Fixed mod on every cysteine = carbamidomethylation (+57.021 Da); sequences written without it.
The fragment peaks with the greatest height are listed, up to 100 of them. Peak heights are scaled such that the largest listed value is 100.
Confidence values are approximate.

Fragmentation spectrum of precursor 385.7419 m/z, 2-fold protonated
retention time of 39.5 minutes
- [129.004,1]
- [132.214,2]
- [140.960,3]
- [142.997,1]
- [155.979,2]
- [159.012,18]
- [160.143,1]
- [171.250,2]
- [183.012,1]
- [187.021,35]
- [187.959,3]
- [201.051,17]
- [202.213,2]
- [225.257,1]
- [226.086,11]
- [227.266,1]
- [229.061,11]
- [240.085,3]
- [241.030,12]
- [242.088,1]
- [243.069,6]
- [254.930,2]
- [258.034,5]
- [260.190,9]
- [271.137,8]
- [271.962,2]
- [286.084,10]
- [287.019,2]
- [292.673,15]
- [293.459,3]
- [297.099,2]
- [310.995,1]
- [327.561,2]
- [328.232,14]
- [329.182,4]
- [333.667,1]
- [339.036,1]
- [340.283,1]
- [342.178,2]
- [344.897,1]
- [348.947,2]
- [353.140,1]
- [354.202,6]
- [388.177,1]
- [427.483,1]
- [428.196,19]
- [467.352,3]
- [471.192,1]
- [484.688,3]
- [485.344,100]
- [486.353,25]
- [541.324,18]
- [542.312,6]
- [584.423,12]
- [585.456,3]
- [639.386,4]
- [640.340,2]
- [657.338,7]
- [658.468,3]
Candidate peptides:
- DAVPKKL	almost certain
Modifications: none; Elemental formula: C35H63N9O10; Calculated monoisotopic mass: 769.4698 Da; Mass error: -0.7 ppm; Cleavages seen: 5 of 6; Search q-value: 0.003; Species: Schizosaccharomyces pombe; Neutral mass: 769.469 Da; Residues the ladder does not order: P4-K5
Marked peaks:
mz,ion
260.19,y2
328.23,y6(2+)
485.34,y4
486.35,y4+i
584.42,y5
639.39,b6

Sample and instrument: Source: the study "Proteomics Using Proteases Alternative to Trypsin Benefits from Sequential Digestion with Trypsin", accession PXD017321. Sampled organism(s): Schizosaccharomyces pombe OY26. Recorded for this sample: strain: oy26; material: whole cell lysate; extract: in-gel digest with AspN. Proteins were subjected to digestion with Asp-N. MS2 spectra: CID, acquired on LTQ Orbitrap Elite.